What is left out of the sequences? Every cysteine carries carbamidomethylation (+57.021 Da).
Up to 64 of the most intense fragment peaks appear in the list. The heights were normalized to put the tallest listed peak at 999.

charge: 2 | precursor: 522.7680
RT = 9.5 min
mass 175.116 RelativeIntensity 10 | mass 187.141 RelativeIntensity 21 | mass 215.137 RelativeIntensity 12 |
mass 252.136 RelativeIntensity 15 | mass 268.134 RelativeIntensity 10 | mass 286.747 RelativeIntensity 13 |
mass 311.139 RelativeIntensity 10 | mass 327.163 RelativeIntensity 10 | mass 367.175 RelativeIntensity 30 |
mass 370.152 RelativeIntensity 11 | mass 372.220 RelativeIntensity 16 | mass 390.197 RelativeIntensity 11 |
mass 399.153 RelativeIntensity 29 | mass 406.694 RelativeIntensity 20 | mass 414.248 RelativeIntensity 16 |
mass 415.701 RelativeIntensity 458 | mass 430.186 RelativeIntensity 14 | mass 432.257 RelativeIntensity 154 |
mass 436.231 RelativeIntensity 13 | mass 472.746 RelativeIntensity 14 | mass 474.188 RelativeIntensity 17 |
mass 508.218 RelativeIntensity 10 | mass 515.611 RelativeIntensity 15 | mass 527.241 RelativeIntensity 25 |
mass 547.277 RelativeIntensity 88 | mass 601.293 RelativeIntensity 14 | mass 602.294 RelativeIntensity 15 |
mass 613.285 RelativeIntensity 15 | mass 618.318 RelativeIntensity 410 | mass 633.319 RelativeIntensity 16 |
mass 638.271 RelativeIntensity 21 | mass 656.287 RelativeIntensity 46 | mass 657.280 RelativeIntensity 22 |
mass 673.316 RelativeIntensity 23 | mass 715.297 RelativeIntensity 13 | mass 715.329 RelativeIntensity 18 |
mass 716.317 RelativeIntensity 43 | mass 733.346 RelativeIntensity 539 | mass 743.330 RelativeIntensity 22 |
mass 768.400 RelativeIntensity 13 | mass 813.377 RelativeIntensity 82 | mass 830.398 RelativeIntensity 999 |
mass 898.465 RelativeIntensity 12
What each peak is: y1 at 175.116 | a2 at 187.141 | b2 at 215.137 | y6^2 at 367.175 | y7-H2O^2 at 406.694 | y3-H2O at 414.248 | y7^2 at 415.701 | y3 at 432.257 | internal-PDADK at 527.241 | y4 at 547.277 | y5-NH3 at 601.293 | b6 at 613.285 | y5 at 618.318 | internal-PDADKE at 656.287 | y6-H2O at 715.329 | y6-NH3 at 716.317 | y6 at 733.346 | y7-NH3 at 813.377 | y7 at 830.398
Sequence: TLPDADKER (0.99)
Calculated monoisotopic mass: 1043.5247 Da
Explained intensity: 89%
Backbone bonds with an ion: 6 of 8
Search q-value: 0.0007
From protein: Alpha-actinin-1 (ACTN1, P12814)
Residues: 557-565
Observed mass: 1043.521 Da
Residues whose order the peaks leave open: T1-L2, K7-E8

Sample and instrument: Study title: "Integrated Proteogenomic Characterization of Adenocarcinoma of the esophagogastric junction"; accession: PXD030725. Sample from Homo sapiens. Recorded for this sample: material: esophagogastric junction tissue. Protein digestion was performed with trypsin. Instrument for these spectra: autoflex.